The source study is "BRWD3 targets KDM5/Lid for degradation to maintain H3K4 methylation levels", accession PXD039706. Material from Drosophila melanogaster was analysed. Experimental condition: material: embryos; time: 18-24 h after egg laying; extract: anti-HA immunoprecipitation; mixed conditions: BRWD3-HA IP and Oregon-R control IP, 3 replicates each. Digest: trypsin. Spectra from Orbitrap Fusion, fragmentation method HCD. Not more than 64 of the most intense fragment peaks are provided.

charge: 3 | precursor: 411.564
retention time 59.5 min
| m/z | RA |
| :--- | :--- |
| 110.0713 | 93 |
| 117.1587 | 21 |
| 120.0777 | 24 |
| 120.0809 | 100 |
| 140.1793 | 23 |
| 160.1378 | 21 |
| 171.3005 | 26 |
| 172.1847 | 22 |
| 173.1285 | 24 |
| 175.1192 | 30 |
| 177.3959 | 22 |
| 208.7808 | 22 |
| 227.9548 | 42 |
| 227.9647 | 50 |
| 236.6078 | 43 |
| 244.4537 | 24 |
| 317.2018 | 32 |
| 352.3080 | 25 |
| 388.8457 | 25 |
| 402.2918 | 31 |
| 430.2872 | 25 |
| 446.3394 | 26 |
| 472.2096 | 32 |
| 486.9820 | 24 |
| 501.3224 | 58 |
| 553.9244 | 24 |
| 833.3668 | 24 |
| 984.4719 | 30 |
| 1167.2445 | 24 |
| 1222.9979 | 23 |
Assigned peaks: y1 +R at 175.1192, y3 +HC(cam) at 472.2096, y3++ at 236.6078, b1 +(tmt)-S at 317.2018, b2 +L at 430.2872, b3 +A at 501.3224, a2 at 402.2918, H immonium at 110.0713, F immonium at 120.0809
Best hit: (tmt)-SLAFLHC(cam)R
Certainty: good, 90%
Could also be: n/a
Modified residues: a TMT 6/10/11-plex tag on the N-terminus and carbamidomethylation on C7; Elemental formula: C52[13C]4H90N15[15N]O13S; Matched intensity: 45%; Bonds covered: 5 of 7; Protein: Transcription elongation factor SPT5 (Spt5, Q9V460)